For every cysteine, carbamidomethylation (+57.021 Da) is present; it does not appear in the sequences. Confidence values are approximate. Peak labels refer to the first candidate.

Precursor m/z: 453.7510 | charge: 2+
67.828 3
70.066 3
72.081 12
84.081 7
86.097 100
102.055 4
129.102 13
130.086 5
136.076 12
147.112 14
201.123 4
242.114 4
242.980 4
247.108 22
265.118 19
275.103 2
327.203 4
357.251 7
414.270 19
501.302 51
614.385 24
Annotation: y1+ at 147.112 | y3+ at 357.251 | y4+ at 414.270 | y5+ at 501.302 | y6+ at 614.385 | y1-H2O+ at 129.102 | y1-NH3+ at 130.086 | b2-H2O+ at 275.103 | a1+ at 102.055 | a2+ at 265.118 | internal LS at 201.123 | internal SGP at 242.114 | immonium P at 70.066 | immonium K-NH3 at 84.081 | immonium L/I at 86.097 | immonium Y at 136.076
Match: EYLSGPLK (confident, 99%)
Mods: none | Precursor mass error: +1.8 ppm | Intensity explained: 87% | Backbone bonds with an ion: 5 of 7 | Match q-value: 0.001 | Precursor neutral mass: 905.487 Da

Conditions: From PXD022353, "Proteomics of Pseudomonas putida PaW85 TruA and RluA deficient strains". The sample is from Pseudomonas putida KT2440. Recorded for this sample: strain: PaW85 (KT2440 isogenic); material: whole cells; genotype: wild type; medium: M9 glucose + casamino acids; time: mid-log phase. The proteins were cleaved with trypsin. The measurements were made on LTQ Orbitrap XL.